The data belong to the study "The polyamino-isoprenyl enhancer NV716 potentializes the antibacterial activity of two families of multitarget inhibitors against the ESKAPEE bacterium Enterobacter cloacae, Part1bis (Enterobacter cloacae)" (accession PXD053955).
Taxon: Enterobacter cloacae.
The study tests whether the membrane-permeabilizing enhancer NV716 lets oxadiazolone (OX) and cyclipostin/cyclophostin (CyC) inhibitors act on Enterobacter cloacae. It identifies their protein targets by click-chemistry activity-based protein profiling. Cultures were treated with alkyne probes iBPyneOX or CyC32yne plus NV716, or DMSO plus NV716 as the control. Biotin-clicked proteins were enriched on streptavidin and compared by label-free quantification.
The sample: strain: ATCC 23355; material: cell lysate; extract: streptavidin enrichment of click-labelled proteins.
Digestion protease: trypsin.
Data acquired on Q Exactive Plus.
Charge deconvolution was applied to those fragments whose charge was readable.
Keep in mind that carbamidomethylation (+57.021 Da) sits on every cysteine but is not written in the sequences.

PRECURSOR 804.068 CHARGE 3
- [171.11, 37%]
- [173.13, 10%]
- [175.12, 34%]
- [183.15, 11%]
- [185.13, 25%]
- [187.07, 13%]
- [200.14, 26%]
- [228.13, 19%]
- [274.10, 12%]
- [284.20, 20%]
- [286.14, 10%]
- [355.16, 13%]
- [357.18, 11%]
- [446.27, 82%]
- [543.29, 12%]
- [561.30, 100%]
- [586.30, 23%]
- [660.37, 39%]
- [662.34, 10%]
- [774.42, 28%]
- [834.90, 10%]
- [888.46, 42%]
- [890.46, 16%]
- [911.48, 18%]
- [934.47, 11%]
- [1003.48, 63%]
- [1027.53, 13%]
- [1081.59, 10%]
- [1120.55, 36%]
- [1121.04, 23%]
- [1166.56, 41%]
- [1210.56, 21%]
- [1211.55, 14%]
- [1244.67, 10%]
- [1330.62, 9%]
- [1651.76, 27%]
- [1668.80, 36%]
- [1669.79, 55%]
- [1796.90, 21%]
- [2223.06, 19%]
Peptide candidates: {"AVGESVAKPLEYYDNNVN(+0.98)GTLR": 0.99}
Formula: C105H164N28O37
Monoisotopic mass: 2409.1812 Da
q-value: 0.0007
Precursor neutral mass: 2409.182 Da
Order taken from the database: A1-V2, S5-V6, P9-E11, G19-L21
Peak identities: 171.11 -> b2; 175.12 -> y1; 187.07 -> internal GE; 200.14 -> a3; 228.13 -> b3; 274.10 -> internal GES; 286.14 -> internal VGE; 357.18 -> b4; 446.27 -> y4; 543.29 -> y5-H2O; 561.30 -> y5; 660.37 -> y6; 774.42 -> y7; 834.90 -> y14++; 888.46 -> y8; 934.47 -> y16++; 1003.48 -> y9; 1027.53 -> y18++; 1081.59 -> b11; 1120.55 -> y20++; 1166.56 -> y10; 1244.67 -> b12; 1651.76 -> y14-NH3; 1668.80 -> y14; 1669.79 -> y14 isotope; 1796.90 -> y15; 2223.06 -> y20-NH3